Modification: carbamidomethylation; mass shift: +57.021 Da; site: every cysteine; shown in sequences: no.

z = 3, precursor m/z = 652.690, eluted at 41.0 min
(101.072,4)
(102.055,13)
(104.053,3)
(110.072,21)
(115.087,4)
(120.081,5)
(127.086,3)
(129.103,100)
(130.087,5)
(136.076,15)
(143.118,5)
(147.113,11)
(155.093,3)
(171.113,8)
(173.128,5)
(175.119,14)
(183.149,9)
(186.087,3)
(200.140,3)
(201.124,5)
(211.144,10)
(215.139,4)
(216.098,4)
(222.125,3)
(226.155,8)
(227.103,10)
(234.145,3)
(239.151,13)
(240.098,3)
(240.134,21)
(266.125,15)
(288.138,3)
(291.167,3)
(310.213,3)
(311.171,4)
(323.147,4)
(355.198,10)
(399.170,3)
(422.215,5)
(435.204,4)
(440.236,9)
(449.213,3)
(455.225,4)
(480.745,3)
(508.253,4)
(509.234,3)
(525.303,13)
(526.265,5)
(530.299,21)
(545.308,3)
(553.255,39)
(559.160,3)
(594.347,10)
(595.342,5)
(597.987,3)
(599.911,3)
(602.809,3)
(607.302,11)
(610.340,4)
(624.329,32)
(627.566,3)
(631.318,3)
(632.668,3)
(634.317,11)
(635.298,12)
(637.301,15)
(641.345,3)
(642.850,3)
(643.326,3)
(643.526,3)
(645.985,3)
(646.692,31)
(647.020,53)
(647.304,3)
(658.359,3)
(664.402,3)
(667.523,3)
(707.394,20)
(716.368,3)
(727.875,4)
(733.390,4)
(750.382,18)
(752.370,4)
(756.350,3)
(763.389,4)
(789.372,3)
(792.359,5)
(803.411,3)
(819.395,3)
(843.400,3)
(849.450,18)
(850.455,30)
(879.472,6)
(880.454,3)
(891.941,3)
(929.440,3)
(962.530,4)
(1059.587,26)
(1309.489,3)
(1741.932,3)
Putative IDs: {"QKSQAPEKPLVISQMGSK": "99%"}
PTMs: none
Elemental formula: C84H146N24O27S
Assignments: 147.11 (y1+), 234.15 (y2+), 291.17 (y3+), 637.30 (y6+), 750.38 (y7+), 849.45 (y8+), 962.53 (y9+), 1059.59 (y10+), 530.30 (y10++), 594.35 (y11++), 707.39 (y13++), 850.46 (y16++), 129.10 (y1-H2O+), 130.09 (y1-NH3+), 239.15 (b2-H2O+), 240.13 (b2-NH3+), 120.08 (b2-H2O++), 455.23 (b4-NH3+), 526.27 (b5-NH3+), 879.47 (b8-H2O+), 880.45 (b8-NH3+), 440.24 (b8-H2O++), 545.31 (b10-H2O++), 101.07 (a1+), 646.69 (precursor-H2O+++), 647.02 (precursor-NH3+++), 173.13 (int IS-CO), 183.15 (int PL-CO), 201.12 (int IS), 211.14 (int PL), 216.10 (int SQ), 226.16 (int KP), 227.10 (int PE), 310.21 (int PLV), 355.20 (int PEK), 664.40 (int PEKPLV), 102.06 (imm E), 104.05 (imm M)

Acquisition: Sample from Homo sapiens. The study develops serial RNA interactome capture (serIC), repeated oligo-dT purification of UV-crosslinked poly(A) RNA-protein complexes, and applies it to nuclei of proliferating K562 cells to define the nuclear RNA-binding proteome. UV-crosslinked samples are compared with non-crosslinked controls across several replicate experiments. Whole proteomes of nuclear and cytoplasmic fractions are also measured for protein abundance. Sample conditions: strain: K562; material: nuclear fraction; extract: total protein; method: nanoLC-MS/MS Q Exactive Plus, data-dependent. Digestion of the proteins employed trypsin. How were the ions fragmented? By HCD.